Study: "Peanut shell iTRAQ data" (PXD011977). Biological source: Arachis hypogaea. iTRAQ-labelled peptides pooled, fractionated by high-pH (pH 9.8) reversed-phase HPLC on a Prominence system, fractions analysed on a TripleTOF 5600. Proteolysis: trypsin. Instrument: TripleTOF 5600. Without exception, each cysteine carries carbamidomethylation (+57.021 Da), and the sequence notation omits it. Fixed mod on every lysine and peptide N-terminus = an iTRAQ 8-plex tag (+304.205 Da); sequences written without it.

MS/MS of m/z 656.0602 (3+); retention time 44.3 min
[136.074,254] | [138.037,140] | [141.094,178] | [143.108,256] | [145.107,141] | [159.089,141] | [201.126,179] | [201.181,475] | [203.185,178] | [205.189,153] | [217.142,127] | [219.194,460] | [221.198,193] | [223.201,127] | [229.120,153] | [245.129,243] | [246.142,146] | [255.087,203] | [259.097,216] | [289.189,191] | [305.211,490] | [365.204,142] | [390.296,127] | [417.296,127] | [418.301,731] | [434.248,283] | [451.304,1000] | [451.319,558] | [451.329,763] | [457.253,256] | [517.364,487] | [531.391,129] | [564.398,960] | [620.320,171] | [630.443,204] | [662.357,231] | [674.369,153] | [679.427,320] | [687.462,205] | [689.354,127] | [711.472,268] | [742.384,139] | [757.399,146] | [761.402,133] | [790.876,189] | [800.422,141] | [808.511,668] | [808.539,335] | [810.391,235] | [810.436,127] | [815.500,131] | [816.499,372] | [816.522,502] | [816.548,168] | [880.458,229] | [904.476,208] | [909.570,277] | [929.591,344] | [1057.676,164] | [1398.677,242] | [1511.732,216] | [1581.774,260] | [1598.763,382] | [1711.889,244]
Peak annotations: 305.211 cleaved tag; 390.296 a1; 418.301 b1; 451.319 y1; 517.364 b2; 564.398 y2; 630.443 b3; 687.462 b4; 711.472 y3; 808.511 y4; 816.522 b5; 909.570 y5; 929.591 b6; 1057.676 b7
Hits:
#1 IVLGELQTPFIK, probability 99%
Mods: only the fixed ones; Error: -27.3 ppm; Bond coverage: 11 of 11; Neutral mass: 1965.159 Da